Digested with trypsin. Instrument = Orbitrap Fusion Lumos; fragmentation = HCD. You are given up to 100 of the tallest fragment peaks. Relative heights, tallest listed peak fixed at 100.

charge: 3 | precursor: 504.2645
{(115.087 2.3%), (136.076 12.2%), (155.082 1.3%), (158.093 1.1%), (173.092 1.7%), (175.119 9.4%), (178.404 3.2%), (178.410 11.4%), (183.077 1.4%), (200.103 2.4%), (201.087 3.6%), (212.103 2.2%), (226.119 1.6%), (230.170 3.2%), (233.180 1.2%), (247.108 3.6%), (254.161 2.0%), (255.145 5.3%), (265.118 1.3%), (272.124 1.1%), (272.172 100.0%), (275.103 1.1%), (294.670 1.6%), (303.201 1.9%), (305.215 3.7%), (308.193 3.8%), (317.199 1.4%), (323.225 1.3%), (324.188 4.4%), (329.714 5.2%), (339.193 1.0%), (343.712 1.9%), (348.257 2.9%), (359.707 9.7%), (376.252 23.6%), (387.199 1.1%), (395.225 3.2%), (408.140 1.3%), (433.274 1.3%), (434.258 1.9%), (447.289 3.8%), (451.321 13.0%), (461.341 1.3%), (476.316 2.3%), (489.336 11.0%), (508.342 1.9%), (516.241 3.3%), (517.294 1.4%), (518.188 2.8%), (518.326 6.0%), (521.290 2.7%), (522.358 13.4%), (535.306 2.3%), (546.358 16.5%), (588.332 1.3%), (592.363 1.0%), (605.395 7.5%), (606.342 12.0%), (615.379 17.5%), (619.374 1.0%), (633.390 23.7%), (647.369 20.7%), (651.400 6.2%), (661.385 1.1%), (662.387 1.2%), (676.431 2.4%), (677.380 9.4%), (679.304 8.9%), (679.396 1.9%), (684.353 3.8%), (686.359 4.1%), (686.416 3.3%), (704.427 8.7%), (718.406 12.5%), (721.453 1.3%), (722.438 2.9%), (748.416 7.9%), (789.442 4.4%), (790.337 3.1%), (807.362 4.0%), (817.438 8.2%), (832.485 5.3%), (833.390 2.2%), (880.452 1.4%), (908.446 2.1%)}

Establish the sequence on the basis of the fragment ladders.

Taking the precursor at m/z 504.2645 with its charge of 3+, we get a neutral mass of 1509.772 Da.

Start at 19.018 (water plus a proton) and follow the y series from the C-terminus:
y1 175.119: +156.101 = R
y2 272.172: +97.053 = P
y3 387.199: +115.027 = D
y4 516.241: +129.042 = E
y5 679.304: +163.063 = Y
y6 807.362: +128.058 = Q
MH+ - last y ion: 703.42 = residues left unassigned

b series, reading in from the N-terminus, initial value a proton (1.007):
b1 376.252: +375.245 = A with the terminal +304.21
b2 489.336: +113.084 = L/I
b3 546.358: +57.022 = G
b4 633.390: +87.032 = S
b5 704.427: +71.037 = A
b6 832.485: +128.058 = Q

[TMTpro]-ALGSAQYEDPR is the matched peptide, and its calculated mass is 1509.775 Da. The mass differences alone cannot distinguish L from I.

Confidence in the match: very high, 99%
Matched peaks: 136.076 [immonium Y], 158.093 [y1-NH3], 175.119 [y1], 200.103 [internal AQ], 254.161 [y2-H2O], 255.145 [y2-NH3], 272.172 [y2], 305.215 [cleaved tag], 348.257 [a1], 376.252 [b1], 387.199 [y3], 408.140 [internal YED], 461.341 [a2], 489.336 [b2], 516.241 [y4], 546.358 [b3], 605.395 [a4], 615.379 [b4-H2O], 633.390 [b4], 676.431 [a5], 679.304 [y5], 686.416 [b5-H2O], 704.427 [b5], 790.337 [y6-NH3], 807.362 [y6], 832.485 [b6]